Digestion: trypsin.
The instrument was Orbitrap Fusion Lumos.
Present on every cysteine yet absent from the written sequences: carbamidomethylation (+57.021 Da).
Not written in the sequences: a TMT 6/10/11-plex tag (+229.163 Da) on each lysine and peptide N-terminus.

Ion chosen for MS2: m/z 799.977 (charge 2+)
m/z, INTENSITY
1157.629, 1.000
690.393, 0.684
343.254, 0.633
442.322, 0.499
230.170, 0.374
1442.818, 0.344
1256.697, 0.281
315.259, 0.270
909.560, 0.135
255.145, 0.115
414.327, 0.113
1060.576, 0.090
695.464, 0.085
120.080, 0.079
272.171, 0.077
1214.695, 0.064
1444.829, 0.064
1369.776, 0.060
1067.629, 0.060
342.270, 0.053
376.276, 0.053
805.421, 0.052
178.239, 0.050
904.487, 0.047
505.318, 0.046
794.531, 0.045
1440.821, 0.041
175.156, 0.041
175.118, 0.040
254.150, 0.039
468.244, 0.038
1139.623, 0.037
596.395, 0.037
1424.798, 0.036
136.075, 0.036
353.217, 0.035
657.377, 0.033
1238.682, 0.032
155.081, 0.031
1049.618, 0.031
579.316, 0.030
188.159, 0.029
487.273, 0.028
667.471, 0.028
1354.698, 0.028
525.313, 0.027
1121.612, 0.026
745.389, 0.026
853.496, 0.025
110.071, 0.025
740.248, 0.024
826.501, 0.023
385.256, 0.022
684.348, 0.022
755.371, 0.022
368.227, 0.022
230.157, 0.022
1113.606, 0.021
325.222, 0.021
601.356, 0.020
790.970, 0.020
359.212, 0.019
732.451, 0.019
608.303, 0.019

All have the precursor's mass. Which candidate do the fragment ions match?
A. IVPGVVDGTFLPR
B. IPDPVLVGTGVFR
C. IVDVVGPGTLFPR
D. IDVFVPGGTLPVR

Option: A; peptide: IVPGVVDGTFLPR. Totals of matched b and y ions: 18 for A, 4 for B, 10 for C and 3 for D.

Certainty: 0.99
Ion assignments: 120.08 = imm(F) | 155.08 = internal-PG | 175.12 = y1 | 230.17 = whole tag | 254.15 = internal-VPG | 255.15 = y2-NH3 | 272.17 = y2 | 315.26 = a1 | 343.25 = b1 | 353.22 = internal-VPGV | 368.23 = y3-NH3 | 385.26 = y3 | 414.33 = a2 | 442.32 = b2 | 468.24 = internal-PGVVD | 579.32 = y11^2+ | 596.40 = b4 | 667.47 = a5 | 690.39 = y6 | 695.46 = b5 | 790.97 = precursor-H2O^2+ | 794.53 = b6 | 805.42 = y7 | 904.49 = y8 | 909.56 = b7 | 1049.62 = b9-H2O | 1060.58 = y10 | 1067.63 = b9 | 1139.62 = y11-H2O | 1157.63 = y11 | 1214.70 = b10 | 1238.68 = y12-H2O | 1256.70 = y12